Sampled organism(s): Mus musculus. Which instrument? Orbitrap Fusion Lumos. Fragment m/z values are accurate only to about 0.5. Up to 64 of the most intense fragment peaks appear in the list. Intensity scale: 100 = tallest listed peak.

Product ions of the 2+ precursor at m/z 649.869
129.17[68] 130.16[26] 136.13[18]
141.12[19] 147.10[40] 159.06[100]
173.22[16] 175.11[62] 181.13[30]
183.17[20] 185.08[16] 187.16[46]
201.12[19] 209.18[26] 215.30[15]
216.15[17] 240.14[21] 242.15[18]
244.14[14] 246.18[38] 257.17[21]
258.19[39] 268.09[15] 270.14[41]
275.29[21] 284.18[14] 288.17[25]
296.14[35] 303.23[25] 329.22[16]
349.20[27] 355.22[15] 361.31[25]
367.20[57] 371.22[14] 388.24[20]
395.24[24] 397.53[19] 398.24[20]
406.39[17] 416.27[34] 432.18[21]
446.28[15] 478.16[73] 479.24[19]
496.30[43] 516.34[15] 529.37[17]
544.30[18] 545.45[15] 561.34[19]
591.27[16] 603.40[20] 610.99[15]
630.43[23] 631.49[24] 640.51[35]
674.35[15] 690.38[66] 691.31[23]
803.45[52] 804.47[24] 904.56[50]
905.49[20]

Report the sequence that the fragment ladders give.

The 2+ precursor at m/z 649.869 corresponds to a neutral mass of 1297.723 Da.

y ions: C-terminus first, starting mass water plus a proton (19.018):
y1 147.10: +128.08 = K/Q
y2 275.29: +128.19 = K/Q
y3 388.24: +112.95 = L/I
y4 516.34: +128.10 = K/Q
y5 603.40: +87.06 = S
y6 690.38: +86.98 = S
y7 803.45: +113.07 = L/I
y8 904.56: +101.11 = T
Whole peptide (MH+) minus the last y ion: 394.17 = unidentified residues

For the b series, read from the N-terminus and start from a proton (1.007):
b2 209.18: +208.17 = a gap that fits A + H (order open)
b3 296.14: +86.96 = S
b4 395.24: +99.10 = V
b5 496.30: +101.06 = T

What the steps support is <208.17>SVTLSS(K/Q)L(K/Q)(K/Q); they leave the rest open. I and L are not distinguished.

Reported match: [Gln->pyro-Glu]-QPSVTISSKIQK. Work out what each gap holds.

Gap 208.17 -> [Gln->pyro-Glu]-QP (208.085)
Whole peptide: calculated 1297.724 Da, measured 1297.723.

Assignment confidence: 0.99
Interpreted peaks: 129.17 (y1-H2O), 147.10 (y1), 181.13 (a2), 209.18 (b2), 257.17 (y2-H2O), 258.19 (y2-NH3), 268.09 (a3), 275.29 (y2), 296.14 (b3), 367.20 (a4), 371.22 (y3-NH3), 388.24 (y3), 395.24 (b4), 478.16 (b5-H2O), 496.30 (b5), 516.34 (y4), 591.27 (b6-H2O), 603.40 (y5), 690.38 (y6), 691.31 (y6 isotope), 803.45 (y7), 804.47 (y7 isotope), 904.56 (y8), 905.49 (y8 isotope)